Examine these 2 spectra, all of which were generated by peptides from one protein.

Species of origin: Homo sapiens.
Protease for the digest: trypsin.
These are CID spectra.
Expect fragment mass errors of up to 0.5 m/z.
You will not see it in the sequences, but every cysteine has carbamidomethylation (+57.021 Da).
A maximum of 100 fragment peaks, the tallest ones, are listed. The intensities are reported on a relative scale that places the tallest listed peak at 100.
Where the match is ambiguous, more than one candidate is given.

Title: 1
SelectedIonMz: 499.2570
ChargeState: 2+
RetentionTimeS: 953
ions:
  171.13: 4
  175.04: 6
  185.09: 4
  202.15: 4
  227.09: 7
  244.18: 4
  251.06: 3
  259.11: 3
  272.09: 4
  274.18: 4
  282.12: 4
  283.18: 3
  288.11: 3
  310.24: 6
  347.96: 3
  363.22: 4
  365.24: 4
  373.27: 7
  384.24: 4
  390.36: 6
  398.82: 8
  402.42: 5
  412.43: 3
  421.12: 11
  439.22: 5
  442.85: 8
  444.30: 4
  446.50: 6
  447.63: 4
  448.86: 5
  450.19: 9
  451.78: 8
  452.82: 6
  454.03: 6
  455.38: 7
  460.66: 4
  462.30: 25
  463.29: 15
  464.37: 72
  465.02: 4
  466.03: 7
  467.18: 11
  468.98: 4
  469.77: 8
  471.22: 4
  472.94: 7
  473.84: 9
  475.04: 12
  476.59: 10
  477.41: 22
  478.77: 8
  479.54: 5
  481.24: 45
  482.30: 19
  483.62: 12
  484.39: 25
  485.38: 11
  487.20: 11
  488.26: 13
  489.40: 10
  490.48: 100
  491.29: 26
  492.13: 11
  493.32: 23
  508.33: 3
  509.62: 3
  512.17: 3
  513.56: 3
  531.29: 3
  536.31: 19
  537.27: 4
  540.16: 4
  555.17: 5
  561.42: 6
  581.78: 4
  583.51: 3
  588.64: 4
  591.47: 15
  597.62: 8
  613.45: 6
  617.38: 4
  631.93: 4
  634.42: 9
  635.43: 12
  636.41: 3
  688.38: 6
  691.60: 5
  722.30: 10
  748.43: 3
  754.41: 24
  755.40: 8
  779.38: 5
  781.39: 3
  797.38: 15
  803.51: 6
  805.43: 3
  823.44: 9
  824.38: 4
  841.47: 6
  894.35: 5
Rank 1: SRYEVSTR
Assignment confidence: almost certain, 99%
Competing matches: -
Identified fragments: 363.22 -> y3 | 462.30 -> y4 | 591.47 -> y5 | 754.41 -> y6 | 244.18 -> b2 | 536.31 -> b4 | 635.43 -> b5 | 722.30 -> b6 | 823.44 -> b7 | 444.30 -> y4-H2O | 227.09 -> b2-NH3 | 617.38 -> b5-H2O | 805.43 -> b7-H2O | 490.48 -> prec-H2O^2+ | 537.27 -> b4 13C | 636.41 -> b5 13C | 755.40 -> y6 13C | 824.38 -> b7 13C

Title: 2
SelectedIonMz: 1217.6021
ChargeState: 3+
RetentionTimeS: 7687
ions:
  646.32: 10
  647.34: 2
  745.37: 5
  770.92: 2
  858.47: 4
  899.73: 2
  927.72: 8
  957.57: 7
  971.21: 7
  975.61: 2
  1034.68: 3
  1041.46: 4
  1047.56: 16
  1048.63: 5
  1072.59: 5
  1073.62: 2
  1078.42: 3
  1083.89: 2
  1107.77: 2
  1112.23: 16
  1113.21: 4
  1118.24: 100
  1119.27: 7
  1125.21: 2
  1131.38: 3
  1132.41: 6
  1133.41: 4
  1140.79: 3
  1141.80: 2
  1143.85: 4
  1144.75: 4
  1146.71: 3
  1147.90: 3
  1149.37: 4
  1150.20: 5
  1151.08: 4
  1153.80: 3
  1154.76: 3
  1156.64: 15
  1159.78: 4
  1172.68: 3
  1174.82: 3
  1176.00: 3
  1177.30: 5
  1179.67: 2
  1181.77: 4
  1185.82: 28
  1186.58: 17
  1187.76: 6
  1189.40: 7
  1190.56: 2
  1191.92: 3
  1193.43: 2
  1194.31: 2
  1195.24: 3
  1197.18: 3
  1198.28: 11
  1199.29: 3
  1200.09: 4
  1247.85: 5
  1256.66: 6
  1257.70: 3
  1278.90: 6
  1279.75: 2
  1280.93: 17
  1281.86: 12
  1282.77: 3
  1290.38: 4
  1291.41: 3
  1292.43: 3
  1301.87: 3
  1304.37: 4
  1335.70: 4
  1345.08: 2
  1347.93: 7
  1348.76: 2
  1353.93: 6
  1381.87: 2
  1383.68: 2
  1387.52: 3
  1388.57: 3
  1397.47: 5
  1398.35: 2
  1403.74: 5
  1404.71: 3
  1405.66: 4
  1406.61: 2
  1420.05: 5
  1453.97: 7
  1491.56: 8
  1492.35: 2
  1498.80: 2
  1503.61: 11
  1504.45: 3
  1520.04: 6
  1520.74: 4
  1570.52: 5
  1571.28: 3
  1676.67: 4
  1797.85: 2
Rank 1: ALDPDTGPNTLHTYTLSPSEHFALDVIVGPDETK
Assignment confidence: almost certain, 99%
Competing matches: -
Identified fragments: 646.32 -> y6 | 745.37 -> y7 | 858.47 -> y8 | 957.57 -> y9 | 1072.59 -> y10 | 1185.82 -> y11 | 1256.66 -> y12 | 1403.74 -> y13 | 1491.56 -> y27^2+ | 1118.24 -> y31^3+ | 1156.64 -> y32^3+ | 1797.85 -> b17 | 1198.28 -> b22^2+ | 1503.61 -> b28^2+ | 1112.23 -> y31-H2O^3+ or y31-NH3^3+ | 647.34 -> y6 13C | 1073.62 -> y10 13C | 1257.70 -> y12 13C | 1404.71 -> y13 13C

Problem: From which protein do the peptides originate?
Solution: Protocadherin-12 (PCDH12, Q9NPG4).

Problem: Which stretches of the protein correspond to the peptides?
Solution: ALDPDTGPNTLHTYTLSPSEHFALDVIVGPDETK (159-192), SRYEVSTR (463-470).

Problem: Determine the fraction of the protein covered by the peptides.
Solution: Sequence coverage is 4% (42 of 1184 residues).